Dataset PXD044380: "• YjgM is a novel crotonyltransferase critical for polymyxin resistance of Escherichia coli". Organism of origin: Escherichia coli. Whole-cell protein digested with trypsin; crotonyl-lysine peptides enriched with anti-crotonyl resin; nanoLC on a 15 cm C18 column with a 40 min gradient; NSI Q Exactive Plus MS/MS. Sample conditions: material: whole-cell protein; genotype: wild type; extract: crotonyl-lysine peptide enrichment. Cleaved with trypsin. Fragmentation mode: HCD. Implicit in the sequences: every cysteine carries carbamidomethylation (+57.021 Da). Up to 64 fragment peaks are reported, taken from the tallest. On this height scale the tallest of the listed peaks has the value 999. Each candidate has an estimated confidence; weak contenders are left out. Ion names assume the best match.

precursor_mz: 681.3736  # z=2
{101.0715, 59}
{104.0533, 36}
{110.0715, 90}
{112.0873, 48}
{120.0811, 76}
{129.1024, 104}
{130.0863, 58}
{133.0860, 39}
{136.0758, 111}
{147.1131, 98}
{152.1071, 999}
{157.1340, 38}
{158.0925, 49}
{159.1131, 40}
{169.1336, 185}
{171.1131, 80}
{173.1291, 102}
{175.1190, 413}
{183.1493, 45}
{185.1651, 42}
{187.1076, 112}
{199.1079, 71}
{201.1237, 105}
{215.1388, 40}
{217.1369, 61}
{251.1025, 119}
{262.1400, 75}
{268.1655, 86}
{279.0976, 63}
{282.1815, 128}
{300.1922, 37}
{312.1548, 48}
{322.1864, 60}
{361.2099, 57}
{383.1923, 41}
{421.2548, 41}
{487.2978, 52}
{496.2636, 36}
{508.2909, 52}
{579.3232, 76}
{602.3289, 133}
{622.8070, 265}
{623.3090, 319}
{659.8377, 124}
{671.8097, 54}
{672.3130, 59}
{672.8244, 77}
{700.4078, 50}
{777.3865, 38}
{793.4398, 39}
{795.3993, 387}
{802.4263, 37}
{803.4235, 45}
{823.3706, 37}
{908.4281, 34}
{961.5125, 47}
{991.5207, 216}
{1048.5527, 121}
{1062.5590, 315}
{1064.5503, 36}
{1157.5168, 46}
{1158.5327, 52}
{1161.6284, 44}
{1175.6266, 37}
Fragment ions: y1 +R 175.12; y2 +F 322.19; y3 +V 421.25; y4 +S 508.29; y5 +A 579.32; y7 +DT 795.40; y8 +K[Crotonyl] 991.52; y8^2+ 496.26; y9 +A 1062.56; b2 +VS 187.11; b3 +I 300.19; y1-NH3 158.09; y7-H2O 777.39; b3-H2O 282.18; a2 159.11; internal AK[Crotonyl]D 383.19; immonium R-NH3 112.09; immonium F 120.08
Putative IDs:
1. VSIAK[Crotonyl]DTASVFR | 0.99
Molecular formula: C61H100N16O19; Theoretical neutral mass: 1360.7351 Da; Precursor error: -1.8 ppm; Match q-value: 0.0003; Protein match: LPS-assembly lipoprotein LptE (lptE, P0ADC1); Order not shown by the fragments: V1-S2, D6-T7